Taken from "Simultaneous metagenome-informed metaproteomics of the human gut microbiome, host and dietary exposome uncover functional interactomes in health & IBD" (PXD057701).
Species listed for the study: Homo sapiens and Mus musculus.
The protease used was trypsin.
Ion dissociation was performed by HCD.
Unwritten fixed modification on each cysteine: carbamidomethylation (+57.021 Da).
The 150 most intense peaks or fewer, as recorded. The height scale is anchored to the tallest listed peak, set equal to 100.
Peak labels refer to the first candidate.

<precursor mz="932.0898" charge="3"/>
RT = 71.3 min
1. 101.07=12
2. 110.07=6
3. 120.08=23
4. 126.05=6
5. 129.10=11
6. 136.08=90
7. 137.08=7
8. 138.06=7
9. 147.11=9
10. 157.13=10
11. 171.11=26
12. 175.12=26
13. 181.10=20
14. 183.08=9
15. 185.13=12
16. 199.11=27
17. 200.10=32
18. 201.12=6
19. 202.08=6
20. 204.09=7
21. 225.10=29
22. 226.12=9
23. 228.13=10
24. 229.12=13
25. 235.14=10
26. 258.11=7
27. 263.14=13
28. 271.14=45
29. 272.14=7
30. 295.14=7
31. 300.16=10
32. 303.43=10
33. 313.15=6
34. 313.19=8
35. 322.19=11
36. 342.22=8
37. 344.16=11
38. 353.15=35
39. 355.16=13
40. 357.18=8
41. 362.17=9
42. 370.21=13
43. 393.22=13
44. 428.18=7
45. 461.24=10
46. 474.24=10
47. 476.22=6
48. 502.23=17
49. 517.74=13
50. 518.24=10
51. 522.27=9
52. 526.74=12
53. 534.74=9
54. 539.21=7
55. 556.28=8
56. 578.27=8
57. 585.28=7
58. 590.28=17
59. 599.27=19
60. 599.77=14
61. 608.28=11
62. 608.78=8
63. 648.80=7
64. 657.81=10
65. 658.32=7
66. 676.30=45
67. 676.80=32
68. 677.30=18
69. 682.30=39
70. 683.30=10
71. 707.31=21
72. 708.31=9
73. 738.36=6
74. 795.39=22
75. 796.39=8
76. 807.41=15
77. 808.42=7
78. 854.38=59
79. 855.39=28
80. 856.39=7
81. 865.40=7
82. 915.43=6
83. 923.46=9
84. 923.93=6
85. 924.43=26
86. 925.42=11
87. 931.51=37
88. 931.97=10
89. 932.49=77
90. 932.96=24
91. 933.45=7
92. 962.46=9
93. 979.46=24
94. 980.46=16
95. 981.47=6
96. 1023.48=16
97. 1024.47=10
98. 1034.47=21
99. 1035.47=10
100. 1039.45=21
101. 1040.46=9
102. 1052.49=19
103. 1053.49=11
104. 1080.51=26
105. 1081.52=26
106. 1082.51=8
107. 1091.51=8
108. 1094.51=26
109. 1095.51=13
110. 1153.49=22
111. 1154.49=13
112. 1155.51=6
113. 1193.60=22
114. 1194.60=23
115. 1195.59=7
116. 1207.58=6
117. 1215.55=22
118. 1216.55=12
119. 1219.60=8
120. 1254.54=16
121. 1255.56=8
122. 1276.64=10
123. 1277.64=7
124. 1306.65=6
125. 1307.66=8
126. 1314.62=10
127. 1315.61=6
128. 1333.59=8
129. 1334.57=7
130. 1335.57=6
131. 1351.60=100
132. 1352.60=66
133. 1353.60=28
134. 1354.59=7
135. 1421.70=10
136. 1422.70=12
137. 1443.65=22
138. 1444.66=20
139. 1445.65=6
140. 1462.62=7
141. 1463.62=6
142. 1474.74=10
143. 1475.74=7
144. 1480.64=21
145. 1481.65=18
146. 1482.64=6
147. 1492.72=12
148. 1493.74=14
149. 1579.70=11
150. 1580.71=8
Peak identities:
175.12 y1
322.19 y2
393.22 y3
522.27 y4
682.30 y5
795.39 y6
924.43 y7
1039.45 y8
1153.49 y9
1254.54 y10
1351.60 y11
676.30 y11++
1480.64 y12
1579.70 y13
225.10 b2
353.15 b3
578.27 b5
707.31 b6
854.38 b7
476.22 b8++
1052.49 b9
526.74 b9++
1215.55 b10
608.28 b10++
1314.62 b11
657.81 b11++
1443.65 b12
1333.59 y11-H2O
1334.57 y11-NH3
1462.62 y12-H2O
1034.47 b9-H2O
517.74 b9-H2O++
599.27 b10-H2O++
648.80 b11-H2O++
171.11 int(PT-CO)
181.10 int(PT-H2O)
199.11 int(PT)
201.12 int(VE-CO)
226.12 int(QP)
229.12 int(VE)
235.14 int(YV-CO)
258.11 int(QE)
263.14 int(YV)
295.14 int(PTN-H2O)
313.15 int(PTN)
344.16 int(PTY-H2O)
355.16 int(PQE)
362.17 int(PTY)
428.18 int(PTND)
461.24 int(PTYV)
502.23 int(PQEF)
590.28 int(PTYVE)
101.07 imm. Q
110.07 imm. H
120.08 imm. F
136.08 imm. Y
137.08 imm. Y 13C
518.24 b9-H2O++ 13C
599.77 b10-H2O++ 13C
676.80 y11++ 13C
677.30 y11++ 13C2
683.30 y5 13C
708.31 b6 13C
796.39 y6 13C
855.39 b7 13C
856.39 b7 13C2
1035.47 b9-H2O 13C
1040.46 y8 13C
1216.55 b10 13C
1315.61 b11 13C
1335.57 y11-NH3 13C
1352.60 y11 13C
1353.60 y11 13C2
1444.66 b12 13C
1463.62 y12-H2O 13C
1481.65 y12 13C
1580.71 y13 13C
Candidate peptides:
- SHQPQEFPTYVEPTNDEICEAFR, 0.99
Molecular formula: C122H176N32O42S; Monoisotopic mass: 2793.2341 Da; Share of listed intensity explained: 61%; Source protein: Vitamin D-binding protein (Gc, P21614); Location: 127-149; Species: Mus musculus; Termini: one end was not made by the enzyme; Stretches of unproven order: S1-H2, P4-Q5